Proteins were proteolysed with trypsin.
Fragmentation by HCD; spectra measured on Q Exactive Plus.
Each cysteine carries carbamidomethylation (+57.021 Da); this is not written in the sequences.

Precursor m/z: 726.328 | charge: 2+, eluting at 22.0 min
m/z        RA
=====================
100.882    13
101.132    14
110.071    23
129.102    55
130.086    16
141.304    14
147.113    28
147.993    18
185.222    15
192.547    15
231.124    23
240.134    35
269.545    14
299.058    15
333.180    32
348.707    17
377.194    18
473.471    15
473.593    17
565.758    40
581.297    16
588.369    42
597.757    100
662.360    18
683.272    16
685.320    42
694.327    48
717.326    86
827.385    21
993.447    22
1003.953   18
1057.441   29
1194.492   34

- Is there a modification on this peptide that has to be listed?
  Yes, namely oxidation on M6.

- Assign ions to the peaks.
  y1 +K	147.11
y3 +GE	333.18
y5 +TF	581.30
y7 +M(+15.99)V	827.39
y9 +DD	1057.44
y10 +H	1194.49
y10(2+)	597.76
y1-18	129.10
y1-17	130.09
y6-18	662.36
y9-64	993.45
y10-64(2+)	565.76
b2-18	240.13
b3-18	377.19
p-64(2+)	694.33
p-18(2+)	717.33
immonium H	110.07

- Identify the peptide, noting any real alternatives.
  EKHDDM(+15.99)VTFGEK, confident, 99%

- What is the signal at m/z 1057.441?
  Ion y9 is the peak at m/z 1057.441: the last 9 residues (DDMVTFGEK), charge 1+.